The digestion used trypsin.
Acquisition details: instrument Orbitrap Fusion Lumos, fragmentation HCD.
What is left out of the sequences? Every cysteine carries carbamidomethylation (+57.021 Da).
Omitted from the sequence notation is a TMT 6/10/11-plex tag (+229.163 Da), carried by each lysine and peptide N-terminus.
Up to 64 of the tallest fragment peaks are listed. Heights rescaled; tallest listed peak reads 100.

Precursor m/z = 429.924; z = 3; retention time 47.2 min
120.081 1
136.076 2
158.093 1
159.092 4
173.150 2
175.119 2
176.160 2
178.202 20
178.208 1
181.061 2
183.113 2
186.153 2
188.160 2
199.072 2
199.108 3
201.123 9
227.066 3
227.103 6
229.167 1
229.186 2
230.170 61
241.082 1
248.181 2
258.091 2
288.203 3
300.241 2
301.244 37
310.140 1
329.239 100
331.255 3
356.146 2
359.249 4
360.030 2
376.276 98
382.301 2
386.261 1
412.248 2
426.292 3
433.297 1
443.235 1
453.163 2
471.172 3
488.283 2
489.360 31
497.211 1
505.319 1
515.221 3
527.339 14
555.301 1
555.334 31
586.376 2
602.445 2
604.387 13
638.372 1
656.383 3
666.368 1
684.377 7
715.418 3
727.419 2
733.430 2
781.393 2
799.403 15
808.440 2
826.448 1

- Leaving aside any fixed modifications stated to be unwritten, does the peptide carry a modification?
  No, none.

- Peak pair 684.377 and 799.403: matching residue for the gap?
  The gap amounts to 115.026; the matching residue is aspartate (D) at residue mass 115.027.

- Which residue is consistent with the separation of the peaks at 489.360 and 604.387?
  The gap amounts to 115.027; the matching residue is aspartate (D) at residue mass 115.027.

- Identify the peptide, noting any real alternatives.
  VPEEDLK
Chance of being right: 0.99
Lower-ranked matches: none found

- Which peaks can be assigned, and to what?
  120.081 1 ?
136.076 2 ?
158.093 1 ?
159.092 4 ?
173.150 2 ?
175.119 2 ?
176.160 2 ?
178.202 20 ?
178.208 1 ?
181.061 2 ?
183.113 2 ?
186.153 2 ?
188.160 2 ?
199.072 2 ?
199.108 3 int(PE-CO)
201.123 9 ?
227.066 3 ?
227.103 6 int(PE)
229.167 1 ?
229.186 2 ?
230.170 61 tag ion
241.082 1 ?
248.181 2 ?
258.091 2 ?
288.203 3 ?
300.241 2 ?
301.244 37 a(1)+
310.140 1 ?
329.239 100 b(1)+
331.255 3 ?
356.146 2 int(PEE)
359.249 4 y(1)-NH3+
360.030 2 ?
376.276 98 y(1)+
382.301 2 ?
386.261 1 ?
412.248 2 ?
426.292 3 b(2)+
433.297 1 ?
443.235 1 ?
453.163 2 ?
471.172 3 int(PEED)
488.283 2 ?
489.360 31 y(2)+
497.211 1 ?
505.319 1 ?
515.221 3 ?
527.339 14 a(3)+
555.301 1 ?
555.334 31 b(3)+
586.376 2 y(3)-H2O+
602.445 2 ?
604.387 13 y(3)+
638.372 1 ?
656.383 3 a(4)+
666.368 1 b(4)-H2O+
684.377 7 b(4)+
715.418 3 y(4)-H2O+
727.419 2 ?
733.430 2 y(4)+
781.393 2 b(5)-H2O+
799.403 15 b(5)+
808.440 2 ?
826.448 1 ?